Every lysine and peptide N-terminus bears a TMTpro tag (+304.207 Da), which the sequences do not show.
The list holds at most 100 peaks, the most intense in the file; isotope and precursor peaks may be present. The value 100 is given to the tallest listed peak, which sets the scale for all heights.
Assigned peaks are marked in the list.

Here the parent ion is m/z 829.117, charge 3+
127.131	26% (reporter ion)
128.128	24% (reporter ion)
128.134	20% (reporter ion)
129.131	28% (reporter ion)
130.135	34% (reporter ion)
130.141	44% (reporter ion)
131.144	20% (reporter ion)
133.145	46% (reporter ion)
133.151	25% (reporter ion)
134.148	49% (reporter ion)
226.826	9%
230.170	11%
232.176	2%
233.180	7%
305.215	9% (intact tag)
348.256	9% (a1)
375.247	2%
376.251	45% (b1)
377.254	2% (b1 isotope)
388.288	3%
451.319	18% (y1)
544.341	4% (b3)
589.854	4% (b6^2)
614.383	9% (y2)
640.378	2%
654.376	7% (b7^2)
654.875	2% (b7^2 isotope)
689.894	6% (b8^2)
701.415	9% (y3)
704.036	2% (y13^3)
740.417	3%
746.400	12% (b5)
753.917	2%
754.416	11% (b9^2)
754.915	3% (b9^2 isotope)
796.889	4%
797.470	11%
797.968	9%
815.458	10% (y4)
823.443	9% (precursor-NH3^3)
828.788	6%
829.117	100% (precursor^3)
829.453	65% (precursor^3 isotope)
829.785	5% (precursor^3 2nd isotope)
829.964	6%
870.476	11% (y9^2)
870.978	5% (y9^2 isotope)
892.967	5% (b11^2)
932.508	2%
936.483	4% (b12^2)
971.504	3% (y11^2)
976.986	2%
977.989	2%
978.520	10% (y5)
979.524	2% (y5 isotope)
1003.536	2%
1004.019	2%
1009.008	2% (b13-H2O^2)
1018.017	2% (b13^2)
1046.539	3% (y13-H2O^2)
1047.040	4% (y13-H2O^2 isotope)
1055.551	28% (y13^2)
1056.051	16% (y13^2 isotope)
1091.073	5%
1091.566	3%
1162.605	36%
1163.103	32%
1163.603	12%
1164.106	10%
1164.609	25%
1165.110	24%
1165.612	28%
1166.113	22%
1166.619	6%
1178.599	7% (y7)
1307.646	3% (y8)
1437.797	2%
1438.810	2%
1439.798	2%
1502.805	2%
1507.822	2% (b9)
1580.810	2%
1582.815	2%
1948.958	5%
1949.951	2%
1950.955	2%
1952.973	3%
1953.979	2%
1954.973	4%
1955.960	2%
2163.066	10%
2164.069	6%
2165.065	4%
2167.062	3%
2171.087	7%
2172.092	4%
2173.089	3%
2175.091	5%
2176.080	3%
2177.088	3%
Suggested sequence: APASDKEAEYNSYK
Confidence: 99%
Elemental formula: C92[13C]21H176N20[15N]6O35; Calculated monoisotopic mass: 2484.3318 Da; Explained intensity: 68%; Bond coverage: 11 of 13; Taxon: Bdellovibrio bacteriovorus

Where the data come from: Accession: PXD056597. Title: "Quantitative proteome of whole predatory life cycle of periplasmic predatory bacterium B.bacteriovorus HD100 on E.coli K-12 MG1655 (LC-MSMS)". Sample source (organism): Bdellovibrio bacteriovorus HD100. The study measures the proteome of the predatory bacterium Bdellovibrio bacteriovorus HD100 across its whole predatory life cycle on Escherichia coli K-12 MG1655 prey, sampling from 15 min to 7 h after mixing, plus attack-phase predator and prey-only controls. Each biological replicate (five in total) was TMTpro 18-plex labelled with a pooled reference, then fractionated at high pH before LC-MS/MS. Sample conditions: strain: HD100 and K-12 MG1655; material: cell pellet; genotype: wild type; medium: Ca/HEPES buffer. The proteins underwent trypsin digestion. Spectra from Orbitrap Fusion Lumos.